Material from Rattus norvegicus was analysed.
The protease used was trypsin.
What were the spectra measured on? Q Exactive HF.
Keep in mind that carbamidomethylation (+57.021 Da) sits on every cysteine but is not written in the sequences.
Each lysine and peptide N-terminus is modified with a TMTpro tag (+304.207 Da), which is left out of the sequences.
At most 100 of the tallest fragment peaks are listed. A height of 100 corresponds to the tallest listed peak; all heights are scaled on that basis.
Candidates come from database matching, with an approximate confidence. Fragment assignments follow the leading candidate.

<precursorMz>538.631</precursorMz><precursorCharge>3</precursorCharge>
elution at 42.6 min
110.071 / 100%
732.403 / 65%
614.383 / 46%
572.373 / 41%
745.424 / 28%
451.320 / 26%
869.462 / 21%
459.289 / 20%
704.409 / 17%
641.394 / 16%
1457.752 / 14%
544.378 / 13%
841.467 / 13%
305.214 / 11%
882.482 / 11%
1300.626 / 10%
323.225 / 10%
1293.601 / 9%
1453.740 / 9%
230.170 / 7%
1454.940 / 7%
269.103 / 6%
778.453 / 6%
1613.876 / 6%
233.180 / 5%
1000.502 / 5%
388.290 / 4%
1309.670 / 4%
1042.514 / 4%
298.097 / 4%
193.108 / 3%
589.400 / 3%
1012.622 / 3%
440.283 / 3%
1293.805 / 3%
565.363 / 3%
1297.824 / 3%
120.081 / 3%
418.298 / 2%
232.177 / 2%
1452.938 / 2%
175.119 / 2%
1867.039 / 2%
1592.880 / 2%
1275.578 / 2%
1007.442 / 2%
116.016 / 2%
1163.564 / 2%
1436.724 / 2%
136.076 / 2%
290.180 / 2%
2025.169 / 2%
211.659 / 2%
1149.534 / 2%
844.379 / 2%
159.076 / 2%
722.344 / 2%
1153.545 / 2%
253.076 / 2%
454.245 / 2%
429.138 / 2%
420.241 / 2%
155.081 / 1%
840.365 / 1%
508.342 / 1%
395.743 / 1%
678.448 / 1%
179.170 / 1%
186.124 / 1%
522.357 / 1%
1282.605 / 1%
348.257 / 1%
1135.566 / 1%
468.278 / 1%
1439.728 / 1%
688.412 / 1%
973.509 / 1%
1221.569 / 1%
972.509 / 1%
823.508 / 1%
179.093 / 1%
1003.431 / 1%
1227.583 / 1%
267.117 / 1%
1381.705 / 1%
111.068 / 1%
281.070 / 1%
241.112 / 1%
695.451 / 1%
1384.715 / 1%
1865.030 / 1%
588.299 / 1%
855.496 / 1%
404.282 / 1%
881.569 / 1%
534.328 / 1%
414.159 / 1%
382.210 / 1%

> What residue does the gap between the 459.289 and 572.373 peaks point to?
Taking the difference yields 113.084, in agreement with leucine or isoleucine (L/I), residue mass 113.084.

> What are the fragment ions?
Imm-H (110.071), b4 (732.403), y2 (614.383), b3 (572.373), y3 (745.424), y1 (451.320), b5 (869.462), b2 (459.289), a4 (704.409), a3 (544.378), a5 (841.467), cleaved tag (305.214), y4 (882.482), p (1613.876), b6 (1000.502), y5 (1042.514), internal CH (298.097), b7 (1163.564), Imm-Y (136.076), internal CHM (429.138), a7 (1135.566), a6 iso1 (973.509), a6 (972.509)

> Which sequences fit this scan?
  PGLCHMYK: very strong

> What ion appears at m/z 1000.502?
m/z 1000.502: b6, the first 6 residues (PGLCHM), charge 1+.

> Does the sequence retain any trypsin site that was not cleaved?
None present.

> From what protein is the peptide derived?
Myelin basic protein (Mbp, P02688), residues 78 to 85.

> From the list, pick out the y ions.
y1, y2, y3, y4 and y5.